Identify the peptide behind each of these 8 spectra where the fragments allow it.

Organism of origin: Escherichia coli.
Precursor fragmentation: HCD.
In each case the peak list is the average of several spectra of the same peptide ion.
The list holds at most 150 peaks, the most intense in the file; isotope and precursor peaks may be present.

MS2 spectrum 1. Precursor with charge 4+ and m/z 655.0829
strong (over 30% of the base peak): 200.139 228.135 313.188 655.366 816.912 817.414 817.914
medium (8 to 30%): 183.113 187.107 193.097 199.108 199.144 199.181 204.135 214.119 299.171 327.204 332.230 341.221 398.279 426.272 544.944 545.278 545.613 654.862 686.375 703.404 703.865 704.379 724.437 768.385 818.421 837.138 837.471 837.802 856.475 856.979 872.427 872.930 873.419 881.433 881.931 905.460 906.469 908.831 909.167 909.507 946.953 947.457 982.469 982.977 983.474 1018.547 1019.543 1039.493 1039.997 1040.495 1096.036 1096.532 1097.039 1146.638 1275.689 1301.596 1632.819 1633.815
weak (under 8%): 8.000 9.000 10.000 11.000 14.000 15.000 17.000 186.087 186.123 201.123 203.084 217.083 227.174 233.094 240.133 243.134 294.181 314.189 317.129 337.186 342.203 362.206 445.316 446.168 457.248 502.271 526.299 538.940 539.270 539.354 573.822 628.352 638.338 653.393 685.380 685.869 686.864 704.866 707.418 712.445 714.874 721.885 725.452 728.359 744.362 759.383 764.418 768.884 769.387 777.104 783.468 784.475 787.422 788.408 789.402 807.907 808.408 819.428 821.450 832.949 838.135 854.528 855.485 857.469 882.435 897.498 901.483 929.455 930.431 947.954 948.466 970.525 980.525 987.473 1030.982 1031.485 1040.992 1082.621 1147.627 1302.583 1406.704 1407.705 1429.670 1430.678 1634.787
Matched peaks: [(204.135, "y2 +GK"), (332.230, "y3 +K"), (445.316, "y4 +L"), (703.404, "y6 +EE"), (905.460, "y8 +SD"), (1018.547, "y9 +L"), (1146.638, "y10 +K"), (573.822, "y10^2+"), (1275.689, "y11 +E"), (703.865, "y12^2+ +M"), (768.385, "y13^2+ +E"), (1632.819, "y14 +P"), (816.912, "y14^2+"), (544.944, "y14^3+"), (881.433, "y15^2+ +E"), (946.953, "y16^2+ +M"), (982.469, "y17^2+ +A"), (199.144, "b2 +VV"), (313.188, "b3 +N"), (426.272, "b4 +I"), (539.354, "b5 +I"), (186.123, "y2-18"), (187.107, "y2-17"), (686.375, "y6-17"), (759.383, "y13-18^2+"), (807.907, "y14-18^2+"), (872.427, "y15-18^2+"), (1030.982, "y18-18^2+"), (398.279, "a4"), (183.113, "int. LS-18"), (199.181, "int. II-28"), (200.139, "int. NI-28"), (201.123, "int. LS"), (203.084, "int. AM"), (214.119, "int. VN"), (227.174, "int. II"), (228.135, "int. NI"), (243.134, "int. EL"), (327.204, "int. VNI"), (341.221, "int. NII"), (342.203, "int. IIN(+0.98)"), (502.271, "int. MEKL"), (728.359, "int. PEMEKL"), (314.189, "b3 isotope"), (545.278, "y14^3+ isotope"), (545.613, "y14^3+ 2nd isotope"), (704.379, "y12^2+ isotope"), (768.884, "y13^2+ isotope"), (769.387, "y13^2+ 2nd isotope"), (808.408, "y14-18^2+ isotope"), (817.414, "y14^2+ isotope"), (817.914, "y14^2+ 2nd isotope"), (818.421, "y14^2+ 3rd isotope"), (872.930, "y15-18^2+ isotope"), (873.419, "y15-18^2+ 2nd isotope"), (881.931, "y15^2+ isotope"), (882.435, "y15^2+ 2nd isotope"), (906.469, "y8 isotope"), (947.457, "y16^2+ isotope"), (947.954, "y16^2+ 2nd isotope"), (948.466, "y16^2+ 3rd isotope"), (982.977, "y17^2+ isotope"), (983.474, "y17^2+ 2nd isotope"), (1019.543, "y9 isotope"), (1031.485, "y18-18^2+ isotope"), (1147.627, "y10 isotope"), (1633.815, "y14 isotope")]
Proposed peptides:
  VVNIIN(+0.98)AMEPEMEKLSDEELKGK, 98%
Modifications: deamidation on N6
Molecular formula: C112H189N27O40S2
From protein: Protein translocase subunit SecA (secA, P10408)

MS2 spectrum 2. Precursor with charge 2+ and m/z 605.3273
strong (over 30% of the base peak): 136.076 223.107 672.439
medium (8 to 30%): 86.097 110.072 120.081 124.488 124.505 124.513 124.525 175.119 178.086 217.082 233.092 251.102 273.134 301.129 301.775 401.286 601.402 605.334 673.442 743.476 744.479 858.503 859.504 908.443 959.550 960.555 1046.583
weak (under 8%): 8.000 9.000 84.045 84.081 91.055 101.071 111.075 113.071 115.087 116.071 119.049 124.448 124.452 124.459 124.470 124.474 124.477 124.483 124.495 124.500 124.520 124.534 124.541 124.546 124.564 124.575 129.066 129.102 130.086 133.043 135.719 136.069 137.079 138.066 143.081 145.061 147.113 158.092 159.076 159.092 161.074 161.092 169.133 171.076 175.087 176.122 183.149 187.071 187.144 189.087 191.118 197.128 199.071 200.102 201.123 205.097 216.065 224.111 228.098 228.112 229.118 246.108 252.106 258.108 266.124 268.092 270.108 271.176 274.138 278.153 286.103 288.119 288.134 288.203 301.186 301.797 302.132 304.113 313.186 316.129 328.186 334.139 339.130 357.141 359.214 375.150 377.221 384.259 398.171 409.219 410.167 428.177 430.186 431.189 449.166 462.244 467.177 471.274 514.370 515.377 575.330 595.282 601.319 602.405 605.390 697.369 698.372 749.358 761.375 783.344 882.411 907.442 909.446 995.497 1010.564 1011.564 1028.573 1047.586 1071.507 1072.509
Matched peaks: [(175.119, "y1 +R"), (288.203, "y2 +I"), (401.286, "y3 +L"), (514.370, "y4 +I"), (601.402, "y5 +S"), (672.439, "y6 +A"), (743.476, "y7 +A"), (858.503, "y8 +D"), (959.550, "y9 +T"), (1046.583, "y10 +S"), (251.102, "b2 +YS"), (467.177, "b4 +TD"), (158.092, "y1-17"), (271.176, "y2-17"), (384.259, "y3-17"), (471.274, "y9-18^2+"), (1028.573, "y10-18"), (233.092, "b2-18"), (334.139, "b3-18"), (449.166, "b4-18"), (223.107, "a2"), (605.334, "p^2+"), (115.087, "int. AA-28"), (143.081, "int. AA"), (159.076, "int. AS"), (161.092, "int. ST-28"), (171.076, "int. ST-18"), (187.071, "int. DA"), (189.087, "int. ST"), (199.071, "int. TD-18"), (201.123, "int. SI"), (217.082, "int. TD"), (258.108, "int. DAA"), (270.108, "int. TDA-18"), (286.103, "int. STD-18"), (288.119, "int. TDA"), (304.113, "int. STD"), (375.150, "int. STDA"), (86.097, "L/I immonium"), (136.076, "Y immonium"), (137.079, "Y immonium isotope"), (176.122, "y1 isotope"), (224.111, "a2 isotope"), (252.106, "b2 isotope"), (515.377, "y4 isotope"), (602.405, "y5 isotope"), (673.442, "y6 isotope"), (744.479, "y7 isotope"), (859.504, "y8 isotope"), (960.555, "y9 isotope"), (1047.586, "y10 isotope")]
Proposed peptides:
  YSTDAASILIR, 99%
Modifications: none
Molecular formula: C53H88N14O18

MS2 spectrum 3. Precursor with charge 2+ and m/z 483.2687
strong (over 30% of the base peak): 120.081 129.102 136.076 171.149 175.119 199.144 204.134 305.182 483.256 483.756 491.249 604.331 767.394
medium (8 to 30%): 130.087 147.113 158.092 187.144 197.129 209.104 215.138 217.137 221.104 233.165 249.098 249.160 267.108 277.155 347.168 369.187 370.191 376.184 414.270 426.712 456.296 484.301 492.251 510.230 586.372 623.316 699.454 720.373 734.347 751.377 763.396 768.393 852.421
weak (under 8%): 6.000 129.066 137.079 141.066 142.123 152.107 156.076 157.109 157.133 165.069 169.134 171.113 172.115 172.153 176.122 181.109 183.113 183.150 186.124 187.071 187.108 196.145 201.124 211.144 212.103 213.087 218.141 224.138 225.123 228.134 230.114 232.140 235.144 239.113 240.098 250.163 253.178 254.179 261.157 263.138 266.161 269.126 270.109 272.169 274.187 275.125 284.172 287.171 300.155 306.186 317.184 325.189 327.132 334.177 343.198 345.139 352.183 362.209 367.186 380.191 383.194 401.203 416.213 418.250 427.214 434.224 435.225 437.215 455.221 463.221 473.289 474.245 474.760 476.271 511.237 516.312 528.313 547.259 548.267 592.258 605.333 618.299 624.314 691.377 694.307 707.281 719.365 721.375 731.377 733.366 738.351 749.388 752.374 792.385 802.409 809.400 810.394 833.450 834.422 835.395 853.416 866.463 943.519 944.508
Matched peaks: [(147.113, "y1 +K"), (204.134, "y2 +G"), (305.182, "y3 +T"), (434.224, "y4 +E"), (491.249, "y5 +G"), (604.331, "y6 +I"), (767.394, "y7 +Y"), (866.463, "y8 +V"), (199.144, "b2 +VV"), (362.209, "b3 +Y"), (129.102, "y1-18"), (130.087, "y1-17"), (186.124, "y2-18"), (187.108, "y2-17"), (287.171, "y3-18"), (416.213, "y4-18"), (209.104, "y4-17^2+"), (749.388, "y7-18"), (171.149, "a2"), (474.760, "p-17^2+"), (171.113, "int. IG"), (187.071, "int. GE"), (235.144, "int. VY-28"), (249.160, "int. YI-28"), (263.138, "int. VY"), (277.155, "int. YI"), (300.155, "int. IGE"), (334.177, "int. YIG"), (345.139, "int. GETG"), (401.203, "int. IGET"), (463.221, "int. YIGE"), (136.076, "Y immonium"), (137.079, "Y immonium isotope"), (172.153, "a2 isotope"), (250.163, "int. YI-28 isotope"), (306.186, "y3 isotope"), (435.225, "y4 isotope"), (492.251, "y5 isotope"), (605.333, "y6 isotope"), (768.393, "y7 isotope")]
Proposed peptides:
  VVYIGETGK, 99%
Modifications: none
Molecular formula: C44H72N10O14
From protein: Uncharacterized zinc-type alcohol dehydrogenase-like protein YphC (yphC, P77360)

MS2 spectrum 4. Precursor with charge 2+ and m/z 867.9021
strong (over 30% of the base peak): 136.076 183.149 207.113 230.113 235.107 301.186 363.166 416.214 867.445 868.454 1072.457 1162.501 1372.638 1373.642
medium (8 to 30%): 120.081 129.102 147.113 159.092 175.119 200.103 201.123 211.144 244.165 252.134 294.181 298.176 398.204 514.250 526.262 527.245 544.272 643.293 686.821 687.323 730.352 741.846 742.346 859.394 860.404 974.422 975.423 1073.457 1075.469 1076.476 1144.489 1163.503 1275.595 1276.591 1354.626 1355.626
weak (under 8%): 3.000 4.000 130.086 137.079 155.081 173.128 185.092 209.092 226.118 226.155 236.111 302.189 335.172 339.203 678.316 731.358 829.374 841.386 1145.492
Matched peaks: [(147.113, "y1 +K"), (244.165, "y2 +P"), (301.186, "y3 +G"), (416.214, "y4 +N(+0.98)"), (544.272, "y5 +Q"), (730.352, "y6 +W"), (859.394, "y7 +E"), (974.422, "y8 +D"), (1075.469, "y9 +T"), (1162.501, "y10 +S"), (1275.595, "y11 +L"), (1372.638, "y12 +P"), (686.821, "y12^2+"), (235.107, "b2 +YA"), (363.166, "b3 +Q"), (129.102, "y1-18"), (130.086, "y1-17"), (226.155, "y2-18"), (398.204, "y4-18"), (527.245, "y5-17"), (841.386, "y7-18"), (1144.489, "y10-18"), (1354.626, "y12-18"), (741.846, "y13-18^2+"), (207.113, "a2"), (335.172, "a3"), (155.081, "int. GP"), (173.128, "int. LS-28"), (183.149, "int. PL-28"), (200.103, "int. AQ"), (201.123, "int. LS"), (211.144, "int. PL"), (226.118, "int. QP"), (298.176, "int. PLS"), (339.203, "int. QPL"), (514.250, "int. PLSTD"), (643.293, "int. PLSTDE"), (136.076, "Y immonium"), (159.092, "W immonium"), (137.079, "Y immonium isotope"), (236.111, "b2 isotope"), (302.189, "y3 isotope"), (687.323, "y12^2+ isotope"), (731.358, "y6 isotope"), (742.346, "y13-18^2+ isotope"), (860.404, "y7 isotope"), (975.423, "y8 isotope"), (1076.476, "y9 isotope"), (1145.492, "y10-18 isotope"), (1163.503, "y10 isotope"), (1276.591, "y11 isotope"), (1355.626, "y12-18 isotope"), (1373.642, "y12 isotope")]
Proposed peptides:
  YAQPLSTDEWQN(+0.98)GPK, 99%
Modifications: deamidation on N12
Molecular formula: C77H111N19O27
From protein: Glycogen debranching enzyme (glgX, P15067)

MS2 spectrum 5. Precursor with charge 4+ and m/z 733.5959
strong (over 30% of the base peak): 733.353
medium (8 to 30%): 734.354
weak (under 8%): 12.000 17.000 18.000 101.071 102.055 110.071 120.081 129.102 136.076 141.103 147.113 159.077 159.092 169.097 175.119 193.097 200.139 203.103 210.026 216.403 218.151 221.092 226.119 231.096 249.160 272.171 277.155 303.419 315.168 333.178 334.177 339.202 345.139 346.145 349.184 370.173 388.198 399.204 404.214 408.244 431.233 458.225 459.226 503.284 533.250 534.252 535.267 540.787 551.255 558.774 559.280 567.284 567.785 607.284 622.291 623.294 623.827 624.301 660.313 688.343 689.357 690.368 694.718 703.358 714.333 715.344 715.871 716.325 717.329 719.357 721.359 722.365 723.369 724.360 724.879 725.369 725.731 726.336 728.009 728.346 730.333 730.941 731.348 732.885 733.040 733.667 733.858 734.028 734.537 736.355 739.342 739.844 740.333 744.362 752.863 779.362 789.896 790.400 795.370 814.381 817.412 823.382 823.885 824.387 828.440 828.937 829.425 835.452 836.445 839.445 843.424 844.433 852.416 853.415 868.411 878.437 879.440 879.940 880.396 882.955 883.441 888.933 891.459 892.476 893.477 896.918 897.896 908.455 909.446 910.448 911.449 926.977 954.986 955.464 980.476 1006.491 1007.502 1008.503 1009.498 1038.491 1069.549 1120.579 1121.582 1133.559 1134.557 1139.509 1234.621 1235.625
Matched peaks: [(147.113, "y1 +K"), (218.151, "y2 +A"), (333.178, "y3 +D"), (404.214, "y4 +A"), (503.284, "y5 +V"), (689.357, "y6 +W"), (852.416, "y7 +Y"), (909.446, "y8 +G"), (1038.491, "y9 +E"), (277.155, "b2 +YI"), (660.313, "b13^2+"), (739.342, "b15^2+ +GT"), (823.382, "b17^2+ +PA"), (896.918, "b18^2+ +F"), (129.102, "y1-18"), (200.139, "y2-18"), (315.168, "y3-18"), (883.441, "y17-17^2+"), (730.333, "b15-18^2+"), (779.362, "b16-17^2+"), (814.381, "b17-18^2+"), (249.160, "a2"), (102.055, "E immonium"), (110.071, "H immonium"), (120.081, "F immonium"), (136.076, "Y immonium"), (159.092, "W immonium"), (690.368, "y6 isotope"), (739.844, "b15^2+ isotope"), (740.333, "b15^2+ 2nd isotope"), (823.885, "b17^2+ isotope"), (824.387, "b17^2+ 2nd isotope"), (853.415, "y7 isotope"), (910.448, "y8 isotope"), (911.449, "y8 2nd isotope")]
Proposed peptides:
  YIGSM(+15.99)HKGSDGAVGTPAFTEGYWVADAK, 98%
Modifications: oxidation on M5
Molecular formula: C131H191N33O42S
From protein: Catecholate siderophore receptor Fiu (fiu, P75780)

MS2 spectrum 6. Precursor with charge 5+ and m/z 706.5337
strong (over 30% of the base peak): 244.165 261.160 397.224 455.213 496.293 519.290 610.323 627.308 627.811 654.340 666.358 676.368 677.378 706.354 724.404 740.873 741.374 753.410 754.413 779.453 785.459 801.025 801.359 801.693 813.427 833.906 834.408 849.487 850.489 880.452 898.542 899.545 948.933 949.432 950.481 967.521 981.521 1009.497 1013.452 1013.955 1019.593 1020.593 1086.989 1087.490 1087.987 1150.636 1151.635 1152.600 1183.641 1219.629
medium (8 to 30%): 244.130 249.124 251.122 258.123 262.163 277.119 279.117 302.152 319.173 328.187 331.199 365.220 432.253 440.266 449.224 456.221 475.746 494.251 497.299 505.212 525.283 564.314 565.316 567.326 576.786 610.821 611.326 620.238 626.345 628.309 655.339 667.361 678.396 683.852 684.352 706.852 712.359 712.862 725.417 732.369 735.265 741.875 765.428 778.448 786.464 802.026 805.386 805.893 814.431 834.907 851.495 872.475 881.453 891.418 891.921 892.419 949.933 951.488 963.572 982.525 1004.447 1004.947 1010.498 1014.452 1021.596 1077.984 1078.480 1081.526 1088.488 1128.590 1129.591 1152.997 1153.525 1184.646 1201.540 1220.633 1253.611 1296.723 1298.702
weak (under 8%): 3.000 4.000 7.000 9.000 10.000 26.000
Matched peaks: [(244.165, "y2 +PK"), (331.199, "y3 +S"), (676.368, "y6 +PFT"), (813.427, "y7 +H"), (950.481, "y8 +H"), (475.746, "y8^2+"), (1081.526, "y9 +M"), (576.786, "y10^2+ +A"), (1253.611, "y11 +T"), (627.308, "y11^2+"), (683.852, "y12^2+ +L"), (712.359, "y13^2+ +G"), (740.873, "y14^2+ +G"), (494.251, "y14^3+"), (805.386, "y15^2+ +E"), (833.906, "y16^2+ +G"), (891.418, "y17^2+ +D"), (948.933, "y18^2+ +D"), (1013.452, "y19^2+ +E"), (1086.989, "y20^2+ +F"), (801.025, "y22^3+ +PM"), (258.123, "b2 +WA"), (654.340, "b5 +PLW"), (753.410, "b6 +V"), (981.521, "b8 +ID"), (1128.590, "b9 +F"), (1004.447, "y19-18^2+"), (1077.984, "y20-18^2+"), (626.345, "a5"), (725.417, "a6"), (249.124, "int. FT"), (251.122, "int. MF-28"), (277.119, "int. FE"), (279.117, "int. MF"), (328.187, "int. VID"), (397.224, "int. PLW"), (496.293, "int. PLWV"), (505.212, "int. PMFE"), (620.238, "int. PMFED"), (724.404, "int. PLWVID"), (735.265, "int. PMFEDD"), (497.299, "int. PLWV isotope"), (627.811, "y11^2+ isotope"), (628.309, "y11^2+ 2nd isotope"), (655.339, "b5 isotope"), (677.378, "y6 isotope"), (684.352, "y12^2+ isotope"), (712.862, "y13^2+ isotope"), (741.374, "y14^2+ isotope"), (741.875, "y14^2+ 2nd isotope"), (754.413, "b6 isotope"), (801.359, "y22^3+ isotope"), (801.693, "y22^3+ 2nd isotope"), (802.026, "y22^3+ 3rd isotope"), (805.893, "y15^2+ isotope"), (814.431, "y7 isotope"), (834.408, "y16^2+ isotope"), (834.907, "y16^2+ 2nd isotope"), (891.921, "y17^2+ isotope"), (892.419, "y17^2+ 2nd isotope"), (949.432, "y18^2+ isotope"), (949.933, "y18^2+ 2nd isotope"), (951.488, "y8 isotope"), (982.525, "b8 isotope"), (1004.947, "y19-18^2+ isotope"), (1013.955, "y19^2+ isotope"), (1014.452, "y19^2+ 2nd isotope"), (1078.480, "y20-18^2+ isotope"), (1087.490, "y20^2+ isotope"), (1087.987, "y20^2+ 2nd isotope"), (1088.488, "y20^2+ 3rd isotope"), (1129.591, "b9 isotope")]
Proposed peptides:
  WAPLWVIDFPMFEDDGEGGLTAMHHPFTSPK, 99%
Modifications: none
Molecular formula: C165H230N38O45S2
From protein: Aspartate--tRNA ligase (aspS, P21889)

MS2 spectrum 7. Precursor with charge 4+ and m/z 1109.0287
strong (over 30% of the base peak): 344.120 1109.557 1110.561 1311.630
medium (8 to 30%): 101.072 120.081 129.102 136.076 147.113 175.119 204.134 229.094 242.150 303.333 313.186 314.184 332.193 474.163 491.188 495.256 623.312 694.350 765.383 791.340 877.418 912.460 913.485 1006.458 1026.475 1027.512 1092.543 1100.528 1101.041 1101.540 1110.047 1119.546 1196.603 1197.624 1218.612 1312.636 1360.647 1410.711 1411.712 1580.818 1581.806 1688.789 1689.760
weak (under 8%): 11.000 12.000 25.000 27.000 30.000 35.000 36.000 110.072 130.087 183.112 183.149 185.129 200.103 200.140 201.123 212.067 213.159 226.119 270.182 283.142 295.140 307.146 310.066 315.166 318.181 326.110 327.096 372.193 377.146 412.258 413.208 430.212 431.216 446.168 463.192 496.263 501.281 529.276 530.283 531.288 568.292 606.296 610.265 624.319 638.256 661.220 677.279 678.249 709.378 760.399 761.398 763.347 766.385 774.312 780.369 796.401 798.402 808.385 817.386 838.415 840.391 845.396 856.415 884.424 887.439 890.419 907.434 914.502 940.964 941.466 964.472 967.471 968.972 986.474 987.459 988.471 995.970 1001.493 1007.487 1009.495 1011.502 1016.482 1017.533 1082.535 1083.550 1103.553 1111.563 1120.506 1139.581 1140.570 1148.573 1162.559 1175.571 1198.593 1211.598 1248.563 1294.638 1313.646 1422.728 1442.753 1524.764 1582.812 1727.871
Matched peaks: [(147.113, "y1 +K"), (204.134, "y2 +G"), (332.193, "y3 +Q"), (495.256, "y4 +Y"), (623.312, "y5 +Q"), (694.350, "y6 +A"), (765.383, "y7 +A"), (912.460, "y8 +F"), (1139.581, "y10 +LN"), (1196.603, "y11 +G"), (1311.630, "y12 +D"), (1410.711, "y13 +V"), (1580.818, "y15 +GL"), (1727.871, "y16 +F"), (129.102, "y1-18"), (130.087, "y1-17"), (314.184, "y3-18"), (315.166, "y3-17"), (986.474, "y18-18^2+"), (270.182, "int. GLV"), (318.181, "int. FGL"), (101.072, "Q immonium"), (120.081, "F immonium"), (136.076, "Y immonium"), (496.263, "y4 isotope"), (624.319, "y5 isotope"), (766.385, "y7 isotope"), (1140.570, "y10 isotope"), (1197.624, "y11 isotope"), (1312.636, "y12 isotope"), (1313.646, "y12 2nd isotope"), (1411.712, "y13 isotope"), (1581.806, "y15 isotope"), (1582.812, "y15 2nd isotope")]
Proposed peptides:
  WTQTDVFMTQRATGVATYRN(+0.98)N(+0.98)DFFGLVDGLNFAAQYQGK, 25%
  WTQTDVFMTQRATGVATYR(+0.98)NN(+0.98)DFFGLVDGLNFAAQYQGK, 15%
  WTQTDVFMTQRATGVATYR(+0.98)N(+0.98)NDFFGLVDGLNFAAQYQGK, 15%
  WTQTDVFMTQR(+0.98)ATGVATYRNN(+0.98)DFFGLVDGLNFAAQYQGK, 10%
  anything else, 35%

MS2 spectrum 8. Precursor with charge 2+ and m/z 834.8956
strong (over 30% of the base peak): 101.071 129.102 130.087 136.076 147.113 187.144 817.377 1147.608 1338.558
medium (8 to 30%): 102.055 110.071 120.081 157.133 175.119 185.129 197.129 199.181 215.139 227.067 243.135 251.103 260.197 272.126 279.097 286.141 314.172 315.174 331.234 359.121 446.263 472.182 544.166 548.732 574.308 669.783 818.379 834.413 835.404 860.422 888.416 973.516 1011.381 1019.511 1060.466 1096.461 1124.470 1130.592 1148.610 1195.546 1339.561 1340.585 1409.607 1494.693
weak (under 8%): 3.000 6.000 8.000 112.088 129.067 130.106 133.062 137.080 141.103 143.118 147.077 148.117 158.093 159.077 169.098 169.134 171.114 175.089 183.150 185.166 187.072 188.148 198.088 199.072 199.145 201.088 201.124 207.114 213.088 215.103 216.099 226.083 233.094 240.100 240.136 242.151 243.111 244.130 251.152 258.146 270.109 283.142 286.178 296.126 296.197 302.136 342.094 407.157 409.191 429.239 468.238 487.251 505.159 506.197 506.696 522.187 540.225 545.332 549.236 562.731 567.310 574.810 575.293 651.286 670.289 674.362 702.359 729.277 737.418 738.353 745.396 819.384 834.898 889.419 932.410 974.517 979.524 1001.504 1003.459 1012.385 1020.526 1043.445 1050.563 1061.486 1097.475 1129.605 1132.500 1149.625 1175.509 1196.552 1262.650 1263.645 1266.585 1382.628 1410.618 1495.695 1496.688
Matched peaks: [(147.113, "y1 +K"), (260.197, "y2 +L"), (331.234, "y3 +A"), (468.238, "y4 +D(+21.98)"), (567.310, "y5 +V"), (737.418, "y7 +GI"), (979.524, "y9 +NQ"), (1050.563, "y10 +A"), (1147.608, "y11 +P"), (574.308, "y11^2+"), (1262.650, "y12 +D"), (279.097, "b2 +YD"), (407.157, "b3 +Q"), (522.187, "b4 +D"), (1338.558, "b12"), (1409.607, "b13 +A"), (129.102, "y1-18"), (130.087, "y1-17"), (1129.605, "y11-18"), (1130.592, "y11-17"), (505.159, "b4-17"), (251.103, "a2"), (834.898, "p^2+"), (283.142, "int. PAN"), (359.121, "int. DQD"), (101.071, "Q immonium"), (136.076, "Y immonium"), (130.106, "y1-18 isotope"), (137.080, "Y immonium isotope"), (148.117, "y1 isotope"), (574.810, "y11^2+ isotope"), (1148.610, "y11 isotope"), (1149.625, "y11 2nd isotope"), (1263.645, "y12 isotope"), (1339.561, "b12 isotope"), (1340.585, "b12 2nd isotope"), (1410.618, "b13 isotope")]
Proposed peptides:
  YDQDPANQGIVDALK with a sodium ion in place of a proton (+21.982 Da) (unlocalised), 99%
From protein: Leucine-specific-binding protein (livK, P04816)